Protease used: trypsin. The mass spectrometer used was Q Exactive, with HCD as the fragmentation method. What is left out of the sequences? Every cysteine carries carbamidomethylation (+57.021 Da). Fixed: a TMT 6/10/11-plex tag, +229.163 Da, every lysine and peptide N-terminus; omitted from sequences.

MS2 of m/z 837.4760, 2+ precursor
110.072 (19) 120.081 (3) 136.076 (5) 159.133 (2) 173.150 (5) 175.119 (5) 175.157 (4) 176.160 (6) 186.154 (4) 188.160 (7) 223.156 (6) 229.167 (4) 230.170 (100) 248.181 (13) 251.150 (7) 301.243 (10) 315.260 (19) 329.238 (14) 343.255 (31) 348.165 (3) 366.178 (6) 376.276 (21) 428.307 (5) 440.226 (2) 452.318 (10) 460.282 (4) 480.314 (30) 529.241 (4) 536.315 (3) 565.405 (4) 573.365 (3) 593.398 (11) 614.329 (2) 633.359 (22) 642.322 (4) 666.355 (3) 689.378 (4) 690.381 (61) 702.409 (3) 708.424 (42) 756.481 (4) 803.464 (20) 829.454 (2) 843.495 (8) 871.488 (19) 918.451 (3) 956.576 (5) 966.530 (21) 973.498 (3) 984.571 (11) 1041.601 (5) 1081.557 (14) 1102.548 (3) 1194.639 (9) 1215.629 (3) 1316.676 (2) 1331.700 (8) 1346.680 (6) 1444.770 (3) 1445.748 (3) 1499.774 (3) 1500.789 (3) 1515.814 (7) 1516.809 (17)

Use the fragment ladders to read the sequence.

The precursor ion at m/z 837.4760 carries charge 2+, so its neutral mass is 1672.937 Da.

Here is the y series, read from the C-terminus and starting from water plus a proton (19.018):
y1 376.276: +357.258 = K(+229.16)
y3 633.359: +257.083 = possibly C(+57.02) + P, or E + Q (order not shown)
y4 690.381: +57.022 = G
y5 803.464: +113.083 = L/I
y6 966.530: +163.066 = Y
y7 1081.557: +115.027 = D
y8 1194.639: +113.082 = L/I
y9 1331.700: +137.061 = H
What remains between the final y ion and the whole peptide (MH+)? 342.24 = L/I with the terminal +229.16

b series | from N-terminus | start H+ (1.007):
b1 343.255: +342.248 = L/I with the terminal +229.16
b2 480.314: +137.059 = H
b3 593.398: +113.084 = L/I
b4 708.424: +115.026 = D
b5 871.488: +163.064 = Y
b6 984.571: +113.083 = L/I
b7 1041.601: +57.030 = G
Last b -> MH+ - H2O (whole peptide): 614.33 = a stretch of undetermined residues

That gives LHLDYLG<257.083>K; these steps do not settle the rest. Any L could be I.

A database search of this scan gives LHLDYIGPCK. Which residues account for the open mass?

257.083 Da is PC[Carbamidomethyl], whose residues add up to 257.083.
The peptide's calculated mass is 1672.938 Da.

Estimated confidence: confident, 99%
Assigned peaks:
376.276 y1
633.359 y3
690.381 y4
803.464 y5
966.530 y6
1081.557 y7
1194.639 y8
1331.700 y9
666.355 y9^2
343.255 b1
480.314 b2
593.398 b3
708.424 b4
871.488 b5
984.571 b6
1041.601 b7
315.260 a1
452.318 a2
565.405 a3
843.495 a5
956.576 a6
223.156 internal-HL-CO
251.150 internal-HL
366.178 internal-HLD
529.241 internal-HLDY
110.072 Imm-H
136.076 Imm-Y
230.170 intact tag